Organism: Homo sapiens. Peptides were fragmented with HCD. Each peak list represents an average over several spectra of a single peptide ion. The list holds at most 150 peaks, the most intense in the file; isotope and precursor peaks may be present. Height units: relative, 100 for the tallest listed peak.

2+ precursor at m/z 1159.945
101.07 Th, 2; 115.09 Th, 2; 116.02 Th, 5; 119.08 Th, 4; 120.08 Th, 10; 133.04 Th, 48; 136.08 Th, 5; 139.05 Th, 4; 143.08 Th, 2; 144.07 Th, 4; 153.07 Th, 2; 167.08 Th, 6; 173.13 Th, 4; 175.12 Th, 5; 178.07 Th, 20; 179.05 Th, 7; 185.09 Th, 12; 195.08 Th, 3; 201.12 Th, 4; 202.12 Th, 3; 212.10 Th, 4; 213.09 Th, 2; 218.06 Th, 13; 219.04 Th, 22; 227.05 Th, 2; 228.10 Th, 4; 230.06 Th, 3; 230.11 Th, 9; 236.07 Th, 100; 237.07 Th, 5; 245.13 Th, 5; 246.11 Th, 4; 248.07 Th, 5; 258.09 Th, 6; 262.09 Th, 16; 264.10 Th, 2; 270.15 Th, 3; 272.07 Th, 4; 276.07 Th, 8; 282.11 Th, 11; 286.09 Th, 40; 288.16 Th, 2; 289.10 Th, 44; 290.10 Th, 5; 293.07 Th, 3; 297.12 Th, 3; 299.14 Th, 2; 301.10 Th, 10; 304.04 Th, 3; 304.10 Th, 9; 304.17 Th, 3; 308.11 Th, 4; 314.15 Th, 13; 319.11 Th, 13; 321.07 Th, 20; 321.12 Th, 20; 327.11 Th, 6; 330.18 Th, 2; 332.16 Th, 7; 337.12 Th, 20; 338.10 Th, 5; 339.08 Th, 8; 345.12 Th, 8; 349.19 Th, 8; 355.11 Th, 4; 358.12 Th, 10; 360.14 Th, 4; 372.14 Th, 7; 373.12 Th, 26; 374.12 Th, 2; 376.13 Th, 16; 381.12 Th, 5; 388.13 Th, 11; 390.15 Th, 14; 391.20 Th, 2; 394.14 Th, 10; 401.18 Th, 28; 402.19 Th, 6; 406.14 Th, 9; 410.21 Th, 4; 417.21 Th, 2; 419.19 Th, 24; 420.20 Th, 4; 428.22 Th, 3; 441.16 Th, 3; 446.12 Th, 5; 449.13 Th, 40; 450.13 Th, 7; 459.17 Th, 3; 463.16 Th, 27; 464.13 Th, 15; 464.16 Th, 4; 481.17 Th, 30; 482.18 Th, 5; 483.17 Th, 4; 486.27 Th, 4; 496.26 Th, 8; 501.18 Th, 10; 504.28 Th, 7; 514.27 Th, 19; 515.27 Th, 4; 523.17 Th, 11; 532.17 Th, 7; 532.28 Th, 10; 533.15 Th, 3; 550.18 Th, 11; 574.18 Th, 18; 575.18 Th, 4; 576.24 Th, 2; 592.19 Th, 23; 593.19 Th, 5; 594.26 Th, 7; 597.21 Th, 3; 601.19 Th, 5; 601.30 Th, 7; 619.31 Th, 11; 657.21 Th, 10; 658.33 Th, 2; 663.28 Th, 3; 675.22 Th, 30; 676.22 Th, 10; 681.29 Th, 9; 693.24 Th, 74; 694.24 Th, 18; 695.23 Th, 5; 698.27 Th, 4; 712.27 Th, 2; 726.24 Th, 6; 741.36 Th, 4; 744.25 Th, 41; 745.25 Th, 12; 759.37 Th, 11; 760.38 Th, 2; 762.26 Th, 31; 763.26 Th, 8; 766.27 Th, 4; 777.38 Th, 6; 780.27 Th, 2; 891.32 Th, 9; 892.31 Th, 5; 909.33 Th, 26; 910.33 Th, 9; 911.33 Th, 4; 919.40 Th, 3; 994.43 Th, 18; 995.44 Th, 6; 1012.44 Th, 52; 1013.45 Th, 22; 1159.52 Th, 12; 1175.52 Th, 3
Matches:
* (+42.01)-TC(+57.02)C(+57.02)QTSFC(+57.02)GYPSFSISGTC(+57.02)G (0.99)
Modified residues: acetylation on the N-terminus, carbamidomethylation on C2, carbamidomethylation on C3, carbamidomethylation on C8 and carbamidomethylation on C19 | Chemical formula: C95H139N25O35S4 | Explained intensity: 67% | Protein: Keratin-associated protein 1-5 (KRTAP1-5, Q9BYS1) | Species: Homo sapiens | Order not shown by the fragments: F7-Y10, P11-F13, C19-G20
Annotated peaks:
  236.07 y2 +C(+57.02)G
  337.12 y3 +T
  394.14 y4 +G
  481.17 y5 +S
  594.26 y6 +I
  681.29 y7 +S
  1012.44 y10 +PSF
  144.07 b1 +(+42.01)-T
  304.10 b2 +C(+57.02)
  464.13 b3 +C(+57.02)
  592.19 b4 +Q
  693.24 b5 +T
  780.27 b6 +S
  218.06 y2-H2O
  319.11 y3-H2O
  376.13 y4-H2O
  463.16 y5-H2O
  576.24 y6-H2O
  663.28 y7-H2O
  994.43 y10-H2O
  286.09 b2-H2O
  446.12 b3-H2O
  574.18 b4-H2O
  675.22 b5-H2O
  762.26 b6-H2O
  909.33 b7-H2O
  167.08 int PS-H2O
  173.13 int SI-CO
  185.09 int PS
  201.12 int SI
  202.12 int QT-CO
  212.10 int QT-H2O
  228.10 int SGT-H2O
  230.11 int QT
  246.11 int SGT
  262.09 int TC(+57.02)
  270.15 int SIS-H2O
  288.16 int SIS
  289.10 int C(+57.02)Q
  293.07 int C(+57.02)C(+57.02)-CO
  308.11 int FC(+57.02)
  314.15 int PSF-H2O
  321.07 int C(+57.02)C(+57.02)
  332.16 int PSF
  372.14 int C(+57.02)QT-H2O
  381.12 int C(+57.02)GY
  390.15 int C(+57.02)QT
  406.14 int SGTC(+57.02)
  419.19 int PSFS
  449.13 int C(+57.02)C(+57.02)Q
  532.28 int PSFSI
  550.18 int C(+57.02)C(+57.02)QT
  619.31 int PSFSIS
  101.07 immonium Q
  120.08 immonium F
  133.04 immonium C(cam)
  136.08 immonium Y
  237.07 y2 isotope
  290.10 int C(+57.02)Q isotope
  420.20 int PSFS isotope
  450.13 int C(+57.02)C(+57.02)Q isotope
  464.16 y5-H2O isotope
  482.18 y5 isotope
  575.18 b4-H2O isotope
  593.19 b4 isotope
  676.22 b5-H2O isotope
  694.24 b5 isotope
  695.23 b5 2nd isotope
  763.26 b6-H2O isotope
  910.33 b7-H2O isotope
  911.33 b7-H2O 2nd isotope
  995.44 y10-H2O isotope
  1013.45 y10 isotope